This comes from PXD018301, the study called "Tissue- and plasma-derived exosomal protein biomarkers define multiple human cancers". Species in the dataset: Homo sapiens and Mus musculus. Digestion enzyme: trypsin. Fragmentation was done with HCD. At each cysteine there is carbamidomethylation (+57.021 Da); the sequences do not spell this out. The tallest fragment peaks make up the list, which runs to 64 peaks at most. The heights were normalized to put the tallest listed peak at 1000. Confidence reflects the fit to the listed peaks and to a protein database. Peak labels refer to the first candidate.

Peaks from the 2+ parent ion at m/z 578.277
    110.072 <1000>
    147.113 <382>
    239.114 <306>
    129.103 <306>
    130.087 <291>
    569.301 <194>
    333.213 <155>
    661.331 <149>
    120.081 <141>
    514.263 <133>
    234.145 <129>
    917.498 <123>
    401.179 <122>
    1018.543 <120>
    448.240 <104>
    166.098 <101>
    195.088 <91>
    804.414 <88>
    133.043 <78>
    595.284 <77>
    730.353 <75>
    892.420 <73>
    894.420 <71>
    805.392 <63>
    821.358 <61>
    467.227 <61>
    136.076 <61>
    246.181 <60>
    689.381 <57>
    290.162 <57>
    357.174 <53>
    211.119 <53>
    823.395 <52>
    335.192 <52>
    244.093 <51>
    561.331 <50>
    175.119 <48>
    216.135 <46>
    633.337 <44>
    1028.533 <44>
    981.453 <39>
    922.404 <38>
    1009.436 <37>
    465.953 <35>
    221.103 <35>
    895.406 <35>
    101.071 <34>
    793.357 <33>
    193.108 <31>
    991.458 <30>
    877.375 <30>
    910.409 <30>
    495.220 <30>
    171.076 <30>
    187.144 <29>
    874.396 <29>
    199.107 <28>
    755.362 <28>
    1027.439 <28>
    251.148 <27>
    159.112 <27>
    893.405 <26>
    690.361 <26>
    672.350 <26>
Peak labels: y1 +K = 147.11, y2 +S = 234.15, y3 +T = 335.19, y4 +C = 495.22, b3 +RED = 401.18, b4 +I = 514.26, b5 +F = 661.33, b6 +C = 821.36, b7 +T = 922.40, b8 +S = 1009.44, y1-H2O = 129.10, y1-NH3 = 130.09, y2-H2O = 216.14, y4-H2O^2 = 239.11, a5 = 633.34, a7 = 894.42, imm F = 120.08, imm C(cam) = 133.04
Call: REDIFCTSK, probability 99%
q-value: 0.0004
Protein match: Akr1c20 protein (Akr1c20, Q8VC77)
Protein positions: 76-84
Taxon: Mus musculus
Observed mass: 1154.539 Da
Order not shown by the fragments: R1-D3